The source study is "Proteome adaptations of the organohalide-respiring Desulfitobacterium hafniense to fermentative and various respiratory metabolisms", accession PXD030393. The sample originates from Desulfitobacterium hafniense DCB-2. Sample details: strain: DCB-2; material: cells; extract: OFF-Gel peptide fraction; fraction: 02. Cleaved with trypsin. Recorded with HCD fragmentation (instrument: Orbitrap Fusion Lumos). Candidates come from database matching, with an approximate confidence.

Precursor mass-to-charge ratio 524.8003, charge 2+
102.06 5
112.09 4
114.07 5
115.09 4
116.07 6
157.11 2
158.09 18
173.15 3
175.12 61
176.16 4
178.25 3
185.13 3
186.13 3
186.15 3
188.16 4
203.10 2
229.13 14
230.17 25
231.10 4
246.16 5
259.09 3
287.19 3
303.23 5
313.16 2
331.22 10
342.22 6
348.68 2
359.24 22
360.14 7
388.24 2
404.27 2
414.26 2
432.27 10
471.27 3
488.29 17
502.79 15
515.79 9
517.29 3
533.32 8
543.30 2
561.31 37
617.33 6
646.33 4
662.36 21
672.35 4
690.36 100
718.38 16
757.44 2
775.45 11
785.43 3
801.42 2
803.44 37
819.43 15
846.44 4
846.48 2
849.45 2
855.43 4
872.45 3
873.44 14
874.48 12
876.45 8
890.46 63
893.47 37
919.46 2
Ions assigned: 175.12 is y1 +R; 246.16 is y2 +A; 359.24 is y3 +L; 488.29 is y4 +E; 617.33 is y5 +E; 718.38 is y6 +T; 331.22 is b1 +[TMT6plex]-T; 432.27 is b2 +T; 561.31 is b3 +E; 690.36 is b4 +E; 803.44 is b5 +L; 874.48 is b6 +A; 157.11 is y1-H2O; 158.09 is y1-NH3; 229.13 is y2-NH3; 342.22 is y3-NH3; 414.26 is b2-H2O; 543.30 is b3-H2O; 672.35 is b4-H2O; 785.43 is b5-H2O; 303.23 is a1; 404.27 is a2; 533.32 is a3; 662.36 is a4; 775.45 is a5; 846.48 is a6; 515.79 is prec-H2O++; 185.13 is internal-LA; 203.10 is internal-TE-CO; 231.10 is internal-TE; 259.09 is internal-EE; 360.14 is internal-TEE; 102.06 is imm(E); 112.09 is imm(R-NH3); 230.17 is intact tag
Proposed sequence: [TMT6plex]-TTEELAR (very high, 99%)
Intensity explained: 69%
Cleavages seen: 6 of 6
From protein: FAD-dependent pyridine nucleotide-disulphide oxidoreductase (Dhaf_0883, B8FX60)
Organism: Desulfitobacterium hafniense
Observed mass: 1047.586 Da